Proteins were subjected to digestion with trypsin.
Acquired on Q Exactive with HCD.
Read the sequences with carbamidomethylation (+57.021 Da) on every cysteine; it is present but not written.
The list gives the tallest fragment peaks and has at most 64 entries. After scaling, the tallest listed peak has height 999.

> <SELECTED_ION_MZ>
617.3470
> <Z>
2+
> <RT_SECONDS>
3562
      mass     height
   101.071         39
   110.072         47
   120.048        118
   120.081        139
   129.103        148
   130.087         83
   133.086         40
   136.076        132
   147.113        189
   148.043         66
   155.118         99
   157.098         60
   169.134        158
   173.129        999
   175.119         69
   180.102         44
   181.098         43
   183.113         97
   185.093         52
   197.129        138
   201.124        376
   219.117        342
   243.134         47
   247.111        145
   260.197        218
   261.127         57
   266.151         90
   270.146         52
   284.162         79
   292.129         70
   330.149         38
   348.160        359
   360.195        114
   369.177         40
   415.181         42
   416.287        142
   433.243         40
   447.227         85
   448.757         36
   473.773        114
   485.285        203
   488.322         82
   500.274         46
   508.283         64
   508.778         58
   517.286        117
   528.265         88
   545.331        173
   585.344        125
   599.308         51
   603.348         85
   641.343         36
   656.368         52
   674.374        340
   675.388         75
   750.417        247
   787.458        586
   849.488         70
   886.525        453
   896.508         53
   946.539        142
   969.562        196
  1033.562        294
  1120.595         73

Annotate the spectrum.
147.11 y1
260.20 y2
416.29 y4
545.33 y5
674.37 y6
787.46 y7
886.53 y8
1033.56 y9
517.29 y9²⁺
201.12 b2
348.16 b3
447.23 b4
129.10 y1-H2O
130.09 y1-NH3
656.37 y6-H2O
969.56 y9-CH4SO
485.29 y9-CH4SO²⁺
508.28 y9-H2O²⁺
183.11 b2-H2O
284.16 b3-CH4SO
330.15 b3-H2O
173.13 a2
585.34 precursor-CH4SO²⁺
157.10 int. GV
219.12 int. M(+15.99)V-CO
243.13 int. LE
247.11 int. M(+15.99)V
261.13 int. LM(+15.99)
360.20 int. LM(+15.99)V
415.18 int. EEGV

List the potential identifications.
SLM(+15.99)VLEEGVLK (prob. 99%)

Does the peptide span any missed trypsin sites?
None present.

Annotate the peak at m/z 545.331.
m/z 545.331 = y5; the last 5 residues (EGVLK), charge 1+.